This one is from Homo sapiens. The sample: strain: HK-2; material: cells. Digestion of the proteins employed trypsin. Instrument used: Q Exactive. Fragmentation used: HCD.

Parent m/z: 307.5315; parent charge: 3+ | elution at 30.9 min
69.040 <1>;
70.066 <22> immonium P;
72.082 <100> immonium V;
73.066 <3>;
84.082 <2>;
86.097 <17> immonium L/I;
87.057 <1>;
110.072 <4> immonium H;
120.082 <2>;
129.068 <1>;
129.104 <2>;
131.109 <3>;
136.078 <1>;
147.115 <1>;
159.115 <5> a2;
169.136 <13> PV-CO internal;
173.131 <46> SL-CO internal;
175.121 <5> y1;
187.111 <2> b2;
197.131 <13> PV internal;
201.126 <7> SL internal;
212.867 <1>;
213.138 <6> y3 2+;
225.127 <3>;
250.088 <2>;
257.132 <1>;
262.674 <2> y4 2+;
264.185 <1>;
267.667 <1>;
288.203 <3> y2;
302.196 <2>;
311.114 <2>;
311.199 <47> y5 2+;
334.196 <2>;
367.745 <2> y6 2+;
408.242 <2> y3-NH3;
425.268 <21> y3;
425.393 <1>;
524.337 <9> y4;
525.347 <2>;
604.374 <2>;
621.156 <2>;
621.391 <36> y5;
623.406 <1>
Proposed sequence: VSLPVHLR
Probability correct: 0.99
Chemical formula: C42H73N13O10
Monoisotopic mass: 919.5603 Da
Bonds covered: 6 of 7
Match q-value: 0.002
Protein: Large ribosomal subunit protein mL39 (MRPL39, Q9NYK5)
Residues: 300-307